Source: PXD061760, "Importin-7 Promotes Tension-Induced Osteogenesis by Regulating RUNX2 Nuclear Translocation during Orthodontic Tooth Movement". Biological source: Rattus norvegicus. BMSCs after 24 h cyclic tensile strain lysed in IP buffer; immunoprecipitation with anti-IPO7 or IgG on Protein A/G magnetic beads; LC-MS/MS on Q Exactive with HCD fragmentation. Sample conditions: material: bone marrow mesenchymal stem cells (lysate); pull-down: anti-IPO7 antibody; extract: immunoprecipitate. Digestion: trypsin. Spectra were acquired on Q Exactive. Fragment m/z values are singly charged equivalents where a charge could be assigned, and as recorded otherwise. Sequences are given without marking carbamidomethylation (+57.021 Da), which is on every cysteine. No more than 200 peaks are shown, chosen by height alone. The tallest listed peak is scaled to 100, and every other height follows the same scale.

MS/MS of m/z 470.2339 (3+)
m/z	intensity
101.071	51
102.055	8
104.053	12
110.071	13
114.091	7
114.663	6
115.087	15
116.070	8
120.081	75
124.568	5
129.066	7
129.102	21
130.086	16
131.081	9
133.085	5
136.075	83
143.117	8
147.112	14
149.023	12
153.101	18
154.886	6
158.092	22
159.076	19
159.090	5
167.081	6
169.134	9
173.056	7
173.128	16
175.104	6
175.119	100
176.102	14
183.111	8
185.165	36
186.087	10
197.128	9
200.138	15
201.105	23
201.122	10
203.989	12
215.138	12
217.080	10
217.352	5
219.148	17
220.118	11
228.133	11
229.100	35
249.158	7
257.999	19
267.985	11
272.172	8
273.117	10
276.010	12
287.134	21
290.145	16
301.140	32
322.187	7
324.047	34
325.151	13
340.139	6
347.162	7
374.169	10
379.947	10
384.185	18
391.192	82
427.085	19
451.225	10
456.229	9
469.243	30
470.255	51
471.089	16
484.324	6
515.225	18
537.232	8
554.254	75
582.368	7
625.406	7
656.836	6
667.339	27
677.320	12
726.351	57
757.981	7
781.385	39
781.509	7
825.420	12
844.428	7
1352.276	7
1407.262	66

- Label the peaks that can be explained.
  175.12 y(1) +R | 290.15 y(2) +D | 391.19 y(3) +T | 554.25 y(4) +Y | 667.34 y(5) +L | 781.39 y(6) +N | 159.08 b(2) +TG | 287.13 b(3) +Q | 384.19 b(4) +P | 515.23 b(5) +M | 158.09 y(1)-NH3 | 273.12 y(2)-NH3 | 374.17 y(3)-NH3 | 537.23 y(4)-NH3 | 131.08 a(2) | 456.23 int(PMIN) | 101.07 Imm-Q | 104.05 Imm-M | 136.08 Imm-Y

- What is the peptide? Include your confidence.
  TGQPMINLYTDR
Confidence in the match: secure, 99%

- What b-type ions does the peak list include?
  b2, b3, b4 and b5.

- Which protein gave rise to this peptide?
  RNA-binding protein FUS (Fus, F7FDP3), residues 310 to 321 (other genes whose proteins hold it: 1).